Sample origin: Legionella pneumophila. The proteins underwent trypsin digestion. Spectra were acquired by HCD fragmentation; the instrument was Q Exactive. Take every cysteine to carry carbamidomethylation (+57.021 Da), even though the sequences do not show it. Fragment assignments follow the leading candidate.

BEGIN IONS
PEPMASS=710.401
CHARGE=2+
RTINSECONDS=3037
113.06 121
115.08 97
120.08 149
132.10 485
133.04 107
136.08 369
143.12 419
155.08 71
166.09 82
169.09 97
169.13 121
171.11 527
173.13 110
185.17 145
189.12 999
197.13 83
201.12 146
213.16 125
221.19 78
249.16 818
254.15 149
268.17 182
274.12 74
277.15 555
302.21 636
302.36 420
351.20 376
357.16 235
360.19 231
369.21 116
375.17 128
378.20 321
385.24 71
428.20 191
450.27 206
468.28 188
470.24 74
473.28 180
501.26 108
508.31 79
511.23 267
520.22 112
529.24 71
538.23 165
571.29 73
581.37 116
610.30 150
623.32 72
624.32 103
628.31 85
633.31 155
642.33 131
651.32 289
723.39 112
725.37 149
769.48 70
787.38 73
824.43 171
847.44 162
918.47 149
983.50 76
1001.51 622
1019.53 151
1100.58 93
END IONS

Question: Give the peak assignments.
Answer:
| m/z | ion |
|---|---|
| 132.10 | y1 |
| 189.12 | y2 |
| 302.21 | y3 |
| 769.48 | y8 |
| 277.15 | b2 |
| 378.20 | b3 |
| 651.32 | b5 |
| 847.44 | b7 |
| 918.47 | b8 |
| 1019.53 | b9 |
| 171.11 | y2-18 |
| 360.19 | b3-18 |
| 473.28 | b4-18 |
| 633.31 | b5-18 |
| 1001.51 | b9-18 |
| 1100.58 | b10-18 |
| 249.16 | a2 |
| 623.32 | a5 |
| 169.13 | int. PV-28 |
| 173.13 | int. TV-28 |
| 185.17 | int. VI-28 |
| 197.13 | int. PV |
| 201.12 | int. TV |
| 213.16 | int. VI |
| 268.17 | int. PVA |
| 274.12 | int. LC |
| 357.16 | int. CPV |
| 369.21 | int. PVAT |
| 375.17 | int. TLC |
| 385.24 | int. ATVI |
| 428.20 | int. CPVA |
| 468.28 | int. PVATV |
| 470.24 | int. LCPV |
| 581.37 | int. PVATVI |
| 133.04 | imm. C(cam) |
| 136.08 | imm. Y |

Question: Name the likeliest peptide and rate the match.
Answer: YITLCPVATVIGL (prob. 0.98)

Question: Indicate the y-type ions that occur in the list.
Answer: y1, y2, y3 and y8.

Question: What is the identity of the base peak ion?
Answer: That peak, m/z 189.12, is y2: the last 2 residues (GL), charge 1+.

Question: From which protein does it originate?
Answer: Acyl-coenzyme A dehydrogenase (yafH, A0A378K5Q8), residues 283 to 295 (shared; other genes: 5).

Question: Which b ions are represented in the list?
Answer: b2, b3, b5, b7, b8 and b9.